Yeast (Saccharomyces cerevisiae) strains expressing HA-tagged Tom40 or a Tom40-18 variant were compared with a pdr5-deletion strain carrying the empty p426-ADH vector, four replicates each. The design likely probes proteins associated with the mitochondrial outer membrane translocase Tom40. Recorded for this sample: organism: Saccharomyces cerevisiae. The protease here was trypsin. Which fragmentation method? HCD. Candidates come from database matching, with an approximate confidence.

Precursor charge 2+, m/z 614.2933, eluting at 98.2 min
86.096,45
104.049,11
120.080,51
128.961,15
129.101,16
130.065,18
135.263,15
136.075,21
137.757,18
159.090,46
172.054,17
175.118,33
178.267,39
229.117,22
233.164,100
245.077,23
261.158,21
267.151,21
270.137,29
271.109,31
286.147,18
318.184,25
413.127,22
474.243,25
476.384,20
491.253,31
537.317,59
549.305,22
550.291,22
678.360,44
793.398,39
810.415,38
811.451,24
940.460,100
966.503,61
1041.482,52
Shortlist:
  WTFDEFVQR (prob. 0.99)
Chemical formula: C58H78N14O16; Monoisotopic mass: 1226.5720 Da; Precursor error: +0.0 ppm; Intensity explained: 34%; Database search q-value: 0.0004; Neutral mass: 1226.572 Da; Order not fixed by the main ion series: F6-Q8
Fragment assignments: 120.080 [F immonium] | 159.090 [W immonium] | 175.118 [y1] | 286.147 [y2-NH3] | 549.305 [y4] | 678.360 [y5] | 793.398 [y6] | 940.460 [y7] | 1041.482 [y8]